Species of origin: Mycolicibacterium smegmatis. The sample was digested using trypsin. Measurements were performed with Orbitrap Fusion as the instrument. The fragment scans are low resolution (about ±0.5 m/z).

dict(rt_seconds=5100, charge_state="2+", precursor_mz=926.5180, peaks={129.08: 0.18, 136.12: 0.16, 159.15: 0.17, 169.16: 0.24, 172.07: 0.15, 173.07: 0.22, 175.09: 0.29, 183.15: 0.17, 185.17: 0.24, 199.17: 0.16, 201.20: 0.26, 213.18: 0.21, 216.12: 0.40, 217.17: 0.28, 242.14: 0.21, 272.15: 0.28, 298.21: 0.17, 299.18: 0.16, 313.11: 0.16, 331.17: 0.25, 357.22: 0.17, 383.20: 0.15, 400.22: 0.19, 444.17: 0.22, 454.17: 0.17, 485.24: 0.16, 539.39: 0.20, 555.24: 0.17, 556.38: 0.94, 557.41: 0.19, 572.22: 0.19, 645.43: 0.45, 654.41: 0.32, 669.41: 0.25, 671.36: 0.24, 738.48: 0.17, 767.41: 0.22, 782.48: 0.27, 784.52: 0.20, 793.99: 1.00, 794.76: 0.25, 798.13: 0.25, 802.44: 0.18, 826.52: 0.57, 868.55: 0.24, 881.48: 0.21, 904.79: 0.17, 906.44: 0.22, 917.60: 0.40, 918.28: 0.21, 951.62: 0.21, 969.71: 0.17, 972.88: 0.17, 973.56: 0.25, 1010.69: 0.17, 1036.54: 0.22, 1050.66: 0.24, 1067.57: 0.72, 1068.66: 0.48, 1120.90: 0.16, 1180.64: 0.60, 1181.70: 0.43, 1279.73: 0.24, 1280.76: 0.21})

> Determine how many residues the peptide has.
Residues: 18.

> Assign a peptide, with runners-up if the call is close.
#1 SLGPSTLEVAILDAGRPR (99%)

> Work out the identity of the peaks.
173.07 [a2] | 175.09 [y1] | 183.15 [b2-H2O] | 201.20 [b2] | 272.15 [y2] | 485.24 [y4] | 556.38 [y5] | 557.41 [y5 M+1] | 671.36 [y6] | 767.41 [b8-H2O or y7-NH3] | 784.52 [y7] | 798.13 [y15²⁺] | 826.52 [y16²⁺] | 917.60 [parent-H2O²⁺] | 1050.66 [y10-NH3 or b11-H2O] | 1067.57 [y10]